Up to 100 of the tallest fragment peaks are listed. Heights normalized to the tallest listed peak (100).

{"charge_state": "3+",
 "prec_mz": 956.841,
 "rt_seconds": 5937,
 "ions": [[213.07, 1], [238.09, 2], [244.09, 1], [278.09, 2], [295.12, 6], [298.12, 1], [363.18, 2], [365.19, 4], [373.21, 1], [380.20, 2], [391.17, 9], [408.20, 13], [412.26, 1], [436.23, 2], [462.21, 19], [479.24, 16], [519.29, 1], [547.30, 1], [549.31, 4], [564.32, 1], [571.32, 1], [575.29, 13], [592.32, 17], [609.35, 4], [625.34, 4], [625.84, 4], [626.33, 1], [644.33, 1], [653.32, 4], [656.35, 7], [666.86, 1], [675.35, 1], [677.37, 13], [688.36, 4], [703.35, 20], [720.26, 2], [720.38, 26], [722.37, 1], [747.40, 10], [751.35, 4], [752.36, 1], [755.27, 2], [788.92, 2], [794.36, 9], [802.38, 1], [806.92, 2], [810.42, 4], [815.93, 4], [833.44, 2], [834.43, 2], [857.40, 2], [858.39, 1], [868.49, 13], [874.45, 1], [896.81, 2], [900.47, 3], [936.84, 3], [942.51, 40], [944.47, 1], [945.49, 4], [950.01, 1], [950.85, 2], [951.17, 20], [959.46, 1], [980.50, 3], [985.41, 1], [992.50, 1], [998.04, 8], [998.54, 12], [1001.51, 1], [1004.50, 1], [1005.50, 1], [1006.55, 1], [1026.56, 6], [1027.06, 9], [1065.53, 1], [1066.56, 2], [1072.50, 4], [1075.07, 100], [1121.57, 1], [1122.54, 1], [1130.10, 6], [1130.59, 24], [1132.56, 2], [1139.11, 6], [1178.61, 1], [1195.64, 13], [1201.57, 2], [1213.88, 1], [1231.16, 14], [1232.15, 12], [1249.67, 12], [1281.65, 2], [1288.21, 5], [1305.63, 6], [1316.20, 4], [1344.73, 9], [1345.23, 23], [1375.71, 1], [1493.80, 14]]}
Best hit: [+43.0058]-HGGLALQPGPPGLHPFPFHPSLGPLER
Estimated probability: 99%
Competing matches: nothing close
Mods: carbamylation on the N-terminus
Formula: C134H198N38O33
Calculated monoisotopic mass: 2867.4984 Da
Intensity explained: 66%
Bond coverage: 14 of 26
Observed mass: 2867.501 Da
Residues whose order the peaks leave open: P10-L13, P15-F16, P17-H19, P20-L22, G23-R27
Fragment annotation:
571.32 → y5
868.49 → y8 +PSL
1249.67 → y11 +PFH
625.34 → y11++
1493.80 → y13 +PF
747.40 → y13++
815.93 → y14++ +H
998.04 → y18++
1026.56 → y19++ +G
1075.07 → y20++ +P
1139.11 → y21++ +Q
1195.64 → y22++ +L
1231.16 → y23++ +A
1316.20 → y25++ +GL
1344.73 → y26++ +G
896.81 → y26+++
238.09 → b2 +[+43.0058]-HG
295.12 → b3 +G
408.20 → b4 +L
479.24 → b5 +A
592.32 → b6 +L
720.38 → b7 +Q
874.45 → b9 +PG
1375.71 → b14
688.36 → b14++
810.42 → b16++ +PF
806.92 → y14-H2O++
1066.56 → y20-NH3++
1130.10 → y21-H2O++
1130.59 → y21-NH3++
703.35 → b7-NH3
992.50 → b19-NH3++
380.20 → a4
564.32 → a6
950.85 → p-H2O+++
951.17 → p-NH3+++
519.29 → int PGPPGL
625.84 → y11++ iso1
998.54 → y18++ iso1
1027.06 → y19++ iso1
1345.23 → y26++ iso1

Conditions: The analysed material came from Homo sapiens. The sample: strain: U2OS; treatment: untreated; time: 0 h; extract: His10-SUMO-2 conjugate purification (denaturing). Proteolysis was carried out with trypsin. The data were collected using HCD fragmentation.